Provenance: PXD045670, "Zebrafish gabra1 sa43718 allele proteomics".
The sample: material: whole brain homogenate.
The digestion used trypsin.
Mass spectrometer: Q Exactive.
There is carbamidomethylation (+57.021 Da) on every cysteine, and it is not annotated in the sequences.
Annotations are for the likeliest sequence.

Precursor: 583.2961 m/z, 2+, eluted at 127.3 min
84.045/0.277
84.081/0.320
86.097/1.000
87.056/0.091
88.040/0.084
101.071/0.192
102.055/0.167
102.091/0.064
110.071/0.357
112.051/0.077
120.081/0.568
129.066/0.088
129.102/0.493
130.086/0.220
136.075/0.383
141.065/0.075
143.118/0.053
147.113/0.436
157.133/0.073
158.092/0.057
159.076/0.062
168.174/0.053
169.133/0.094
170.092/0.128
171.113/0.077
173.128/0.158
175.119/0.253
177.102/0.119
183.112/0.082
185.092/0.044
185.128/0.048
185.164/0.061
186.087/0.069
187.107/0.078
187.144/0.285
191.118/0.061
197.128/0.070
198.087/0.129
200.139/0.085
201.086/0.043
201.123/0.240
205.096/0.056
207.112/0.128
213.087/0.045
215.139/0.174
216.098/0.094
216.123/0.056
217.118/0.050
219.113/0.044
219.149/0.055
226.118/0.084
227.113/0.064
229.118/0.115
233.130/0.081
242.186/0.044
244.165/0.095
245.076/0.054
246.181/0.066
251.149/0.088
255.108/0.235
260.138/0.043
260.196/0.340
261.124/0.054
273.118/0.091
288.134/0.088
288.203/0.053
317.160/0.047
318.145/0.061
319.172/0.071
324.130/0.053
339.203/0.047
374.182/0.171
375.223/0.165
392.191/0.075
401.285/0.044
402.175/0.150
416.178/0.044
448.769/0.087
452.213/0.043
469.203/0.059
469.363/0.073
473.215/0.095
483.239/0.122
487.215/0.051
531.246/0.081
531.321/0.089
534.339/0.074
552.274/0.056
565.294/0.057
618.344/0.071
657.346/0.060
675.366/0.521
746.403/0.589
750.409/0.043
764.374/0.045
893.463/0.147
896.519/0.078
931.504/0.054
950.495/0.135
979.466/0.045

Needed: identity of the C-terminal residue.
That is lysine (K).

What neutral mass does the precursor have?
1164.578 Da, i.e. (m/z − 1.00728) × 2.

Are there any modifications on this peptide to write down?
None.

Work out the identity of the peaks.
L/I immonium 86.10 | y8 746.40 | F immonium 120.08 | y7 675.37 | y1-H2O 129.10 | y1 147.11 | y2 260.20 | K-NH3 immonium 84.08 | b4-H2O 255.11 | y1-NH3 130.09 | y3 375.22 | b5-H2O 402.18 | y9 893.46 | y10 950.50 | b3-H2O 198.09 | b6-H2O 473.22 | b3 216.10 | a2 87.06 | b4 273.12 | D immonium 88.04 | y6 618.34 | y2-H2O 242.19

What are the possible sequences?
  GGTGFAGSGVDLK - near certain, 99%

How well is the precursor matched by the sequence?
The theoretical value, m/z 583.2960, yields a relative error of +0.1 ppm.